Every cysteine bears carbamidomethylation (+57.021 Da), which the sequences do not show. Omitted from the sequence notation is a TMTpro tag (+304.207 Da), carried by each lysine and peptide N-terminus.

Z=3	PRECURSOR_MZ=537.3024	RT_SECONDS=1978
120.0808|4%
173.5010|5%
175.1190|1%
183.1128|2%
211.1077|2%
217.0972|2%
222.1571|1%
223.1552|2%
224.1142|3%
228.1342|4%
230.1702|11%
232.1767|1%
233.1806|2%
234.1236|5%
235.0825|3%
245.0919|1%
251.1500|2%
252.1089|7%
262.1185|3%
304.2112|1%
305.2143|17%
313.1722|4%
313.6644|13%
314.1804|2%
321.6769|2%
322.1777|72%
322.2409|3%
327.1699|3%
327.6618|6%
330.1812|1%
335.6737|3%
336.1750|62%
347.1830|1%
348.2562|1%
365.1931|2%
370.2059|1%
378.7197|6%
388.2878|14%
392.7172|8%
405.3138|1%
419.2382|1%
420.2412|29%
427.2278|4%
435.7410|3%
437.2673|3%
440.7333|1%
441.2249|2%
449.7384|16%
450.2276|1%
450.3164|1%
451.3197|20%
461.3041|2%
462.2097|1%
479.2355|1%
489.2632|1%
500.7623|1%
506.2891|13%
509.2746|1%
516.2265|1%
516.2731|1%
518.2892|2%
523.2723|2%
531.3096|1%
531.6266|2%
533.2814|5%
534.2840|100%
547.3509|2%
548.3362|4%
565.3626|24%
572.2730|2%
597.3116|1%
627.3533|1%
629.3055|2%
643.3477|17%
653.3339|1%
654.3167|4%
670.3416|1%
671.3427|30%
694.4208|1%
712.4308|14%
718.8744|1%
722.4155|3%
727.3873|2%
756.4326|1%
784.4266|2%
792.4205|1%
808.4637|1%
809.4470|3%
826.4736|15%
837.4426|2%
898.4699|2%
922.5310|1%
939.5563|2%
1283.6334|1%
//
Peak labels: 451.32 is y1; 565.36 is y2; 712.43 is y3; 826.47 is y4; 939.56 is y5; 420.24 is b1; 534.28 is b2; 671.34 is b3; 336.18 is b3^2; 784.43 is b4; 392.72 is b4^2; 898.47 is b5; 449.74 is b5^2; 523.27 is b6^2; 547.35 is y2-H2O; 548.34 is y2-NH3; 694.42 is y3-H2O; 808.46 is y4-H2O; 809.45 is y4-NH3; 922.53 is y5-NH3; 516.27 is b2-H2O; 653.33 is b3-H2O; 654.32 is b3-NH3; 327.17 is b3-H2O^2; 327.66 is b3-NH3^2; 440.73 is b5-H2O^2; 441.22 is b5-NH3^2; 506.29 is a2; 643.35 is a3; 756.43 is a4; 531.63 is p-NH3^3; 223.16 is int. HL-CO; 224.11 is int. NH-CO; 228.13 is int. LN; 234.12 is int. NF-CO; 251.15 is int. HL; 252.11 is int. NH; 262.12 is int. NF; 365.19 is int. NHL; 479.24 is int. NHLN; 120.08 is F immonium; 305.21 is cleaved tag
Interpretation: DNHLNFNK (99%)
Modifications: only the fixed ones
Chemical formula: C59[13C]14H114N16[15N]4O20
Theoretical neutral mass: 1608.8869 Da
Bonds covered: 7 of 7
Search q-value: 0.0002
Protein match: Intersectin-1 (Itsn1, Q9WVE9)
Protein positions: 921-928
Neutral mass: 1608.885 Da
Order not fixed by the main ion series: none

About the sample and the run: Organism: Rattus norvegicus. The digesting enzyme was trypsin. MS/MS on Orbitrap Fusion, fragmentation by HCD.